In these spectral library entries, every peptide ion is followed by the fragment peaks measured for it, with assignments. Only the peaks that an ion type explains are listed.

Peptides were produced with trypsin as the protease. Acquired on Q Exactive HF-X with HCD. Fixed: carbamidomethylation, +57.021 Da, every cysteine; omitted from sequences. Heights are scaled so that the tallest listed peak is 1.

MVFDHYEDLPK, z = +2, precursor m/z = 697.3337
[101.109,0.02] [immonium K];
[104.055,0.11] [immonium M];
[110.073,0.09] [immonium H];
[120.083,0.13] [immonium F];
[129.104,0.18] [y1-H2O];
[130.088,0.04] [y1-NH3];
[136.078,0.22] [immonium Y];
[147.115,0.17] [y1];
[203.124,0.72] [a2];
[226.158,0.20] [y2-H2O];
[231.119,0.31] [b2];
[244.169,1.00] [y2];
[253.097,0.03] [DH internal];
[357.254,0.20] [y3];
[400.167,0.05] [FDH internal];
[451.230,0.13] [y7^2];
[472.283,0.05] [y4];
[493.221,0.03] [b4];
[508.744,0.06] [y8^2];
[545.206,0.06] [DHYE internal];
[573.275,0.04] [y9-H2O^2];
[582.279,0.27] [y9^2];
[601.328,0.06] [y5];
[602.280,0.06] [a5];
[630.280,0.08] [b5];
[631.814,0.08] [y10^2];
[688.330,0.03] [precursor-H2O^2];
[764.393,0.12] [y6];
[793.343,0.05] [b6];
[901.453,0.11] [y7];
[922.387,0.04] [b7];
[1016.481,0.10] [y8];
[1037.417,0.25] [b8];
[1122.508,0.04] [a9];
[1150.501,0.14] [b9];
[1163.551,0.18] [y9]
Assignment confidence: near certain, 99%